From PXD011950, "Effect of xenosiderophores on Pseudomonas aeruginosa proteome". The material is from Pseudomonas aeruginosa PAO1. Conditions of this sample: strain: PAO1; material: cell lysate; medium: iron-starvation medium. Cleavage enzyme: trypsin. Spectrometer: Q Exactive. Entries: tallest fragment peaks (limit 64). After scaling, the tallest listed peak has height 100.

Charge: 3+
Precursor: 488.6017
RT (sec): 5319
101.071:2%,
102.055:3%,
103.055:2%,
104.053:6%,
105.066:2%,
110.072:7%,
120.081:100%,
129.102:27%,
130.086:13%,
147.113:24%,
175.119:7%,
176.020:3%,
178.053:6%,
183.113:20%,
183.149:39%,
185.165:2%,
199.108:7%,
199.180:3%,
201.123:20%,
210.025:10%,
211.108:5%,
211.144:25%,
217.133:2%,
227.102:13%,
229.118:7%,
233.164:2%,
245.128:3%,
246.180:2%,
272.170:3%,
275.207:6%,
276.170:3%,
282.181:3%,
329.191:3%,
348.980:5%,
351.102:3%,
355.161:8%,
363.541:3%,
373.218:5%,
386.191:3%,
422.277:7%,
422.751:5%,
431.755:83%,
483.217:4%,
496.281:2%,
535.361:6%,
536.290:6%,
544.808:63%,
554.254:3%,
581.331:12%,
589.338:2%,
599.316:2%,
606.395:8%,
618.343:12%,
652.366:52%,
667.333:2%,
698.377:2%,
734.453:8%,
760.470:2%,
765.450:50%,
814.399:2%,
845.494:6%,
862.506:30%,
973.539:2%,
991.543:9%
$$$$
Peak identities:
mz,ion
147.113,y1 +K
275.207,y2 +K
422.277,y3 +F
535.361,y4 +L
606.395,y5 +A
734.453,y6 +Q
862.506,y7 +Q
431.755,y7^2
496.281,y8^2 +E
544.808,y9^2 +P
363.541,y9^3
618.343,y10^2 +F
229.118,b2 +EV
129.102,y1-H2O
130.086,y1-NH3
845.494,y7-NH3
973.539,y8-H2O
536.290,y9-NH3^2
211.108,b2-H2O
102.055,a1
201.123,a2
199.108,internal-PE-CO
217.133,internal-FP-CO
227.102,internal-PE
245.128,internal-FP
276.170,internal-FK
355.161,internal-PEQ
483.217,internal-PEQQ
554.254,internal-PEQQA
101.071,immonium Q
120.081,immonium F
Putative peptide: EVFPEQQALFKK, very high
Modified residues: none | Mass error: +0.9 ppm | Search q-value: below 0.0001 | Species: Pseudomonas aeruginosa | Measured neutral mass: 1462.783 Da